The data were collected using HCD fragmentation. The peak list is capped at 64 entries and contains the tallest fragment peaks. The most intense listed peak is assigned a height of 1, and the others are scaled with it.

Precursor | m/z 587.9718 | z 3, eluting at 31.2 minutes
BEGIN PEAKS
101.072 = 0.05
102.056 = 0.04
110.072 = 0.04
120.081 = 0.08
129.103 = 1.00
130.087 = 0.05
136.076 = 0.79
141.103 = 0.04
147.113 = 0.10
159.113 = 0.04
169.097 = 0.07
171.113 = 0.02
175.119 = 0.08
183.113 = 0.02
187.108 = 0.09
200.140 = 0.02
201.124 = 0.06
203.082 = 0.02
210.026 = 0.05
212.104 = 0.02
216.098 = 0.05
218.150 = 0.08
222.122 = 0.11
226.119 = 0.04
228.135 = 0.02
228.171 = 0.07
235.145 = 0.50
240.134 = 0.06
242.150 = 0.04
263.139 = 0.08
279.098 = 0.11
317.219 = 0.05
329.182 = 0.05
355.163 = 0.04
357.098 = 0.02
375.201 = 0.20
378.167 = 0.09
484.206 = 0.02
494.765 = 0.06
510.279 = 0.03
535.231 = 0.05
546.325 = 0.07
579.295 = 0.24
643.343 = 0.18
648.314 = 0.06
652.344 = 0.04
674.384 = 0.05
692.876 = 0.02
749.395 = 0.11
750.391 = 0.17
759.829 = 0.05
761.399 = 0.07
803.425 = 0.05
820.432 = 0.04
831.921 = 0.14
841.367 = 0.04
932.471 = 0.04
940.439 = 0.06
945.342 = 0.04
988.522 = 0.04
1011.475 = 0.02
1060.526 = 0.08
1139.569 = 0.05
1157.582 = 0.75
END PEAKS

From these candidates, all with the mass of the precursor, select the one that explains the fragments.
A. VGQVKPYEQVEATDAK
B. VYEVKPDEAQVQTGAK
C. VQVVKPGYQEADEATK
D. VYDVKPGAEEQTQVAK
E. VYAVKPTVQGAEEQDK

Option D. The matched b and y ions number 4 for A, 5 for B, 3 for C, 17 for D and 4 for E.

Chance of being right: 99%
Fragment annotation: imm(Q) at 101.072; imm(E) at 102.056; y1-H2O at 129.103; y1-NH3 at 130.087; imm(Y) at 136.076; y1 at 147.113; y3 2+ at 159.113; internal-VA at 171.113; y2-H2O at 200.140; y2-NH3 at 201.124; y2 at 218.150; internal-PGA at 226.119; internal-QV at 228.135; internal-VK at 228.171; a2 at 235.145; b2 at 263.139; internal-YD at 279.098; y3 at 317.219; y6-NH3 2+ at 329.182; internal-PGAE at 355.163; b3 at 378.167; internal-PGAEE at 484.206; y5 at 546.325; y11 2+ at 579.295; y12 2+ at 643.343; y6 at 674.384; y13 2+ at 692.876; y14 2+ at 750.391; y7 at 803.425; y15 2+ at 831.921; y8 at 932.471; y10 at 1060.526; y11-H2O at 1139.569; y11 at 1157.582